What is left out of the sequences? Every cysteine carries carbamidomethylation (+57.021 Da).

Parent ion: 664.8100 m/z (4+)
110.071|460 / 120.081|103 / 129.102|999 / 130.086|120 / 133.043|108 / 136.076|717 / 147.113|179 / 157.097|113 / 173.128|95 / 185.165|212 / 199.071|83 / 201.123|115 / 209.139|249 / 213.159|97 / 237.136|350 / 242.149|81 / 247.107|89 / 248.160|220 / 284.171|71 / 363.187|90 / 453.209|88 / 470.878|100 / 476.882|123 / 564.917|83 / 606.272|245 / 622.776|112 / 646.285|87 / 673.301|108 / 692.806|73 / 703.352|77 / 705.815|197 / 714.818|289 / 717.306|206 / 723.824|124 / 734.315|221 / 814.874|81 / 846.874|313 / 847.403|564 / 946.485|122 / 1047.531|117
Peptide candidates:
  HVTDHIHAGM(ox)ETTYTVLQNEDTK	good, 90%
Chemical formula: C112H174N32O41S
Calculated mass: 2655.2235 Da
Mass error: -4.7 ppm
Bonds covered: 12 of 22
From protein: Ceruloplasmin (CP, P00450)
Position in protein: 1041-1063
Peak assignments:
110.071 → imm(H)
129.102 → y1-H2O
130.086 → y1-NH3
136.076 → imm(Y)
147.113 → y1
173.128 → VT-CO internal
185.165 → VL-CO internal
201.123 → VT internal
209.139 → a2
213.159 → VL internal
237.136 → b2
242.149 → LQ internal
248.160 → y2
363.187 → y3
453.209 → b4
606.272 → y5
622.776 → b11^2+
673.301 → b12^2+
703.352 → b6
714.818 → b13-H2O^2+
717.306 → y6-NH3
723.824 → b13^2+
846.874 → b15-H2O^2+
946.485 → y8
1047.531 → y9

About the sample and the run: In terms of species, the sample is from Homo sapiens. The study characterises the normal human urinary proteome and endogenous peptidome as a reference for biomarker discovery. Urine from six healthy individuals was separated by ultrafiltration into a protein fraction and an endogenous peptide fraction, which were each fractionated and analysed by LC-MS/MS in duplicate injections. Recorded for this sample: material: urine; clinical group: healthy; extract: protein fraction (ultrafiltration retentate, digested); fraction: fraction 7-9; method: LC-MS/MS, Q Exactive. Fragmentation: HCD.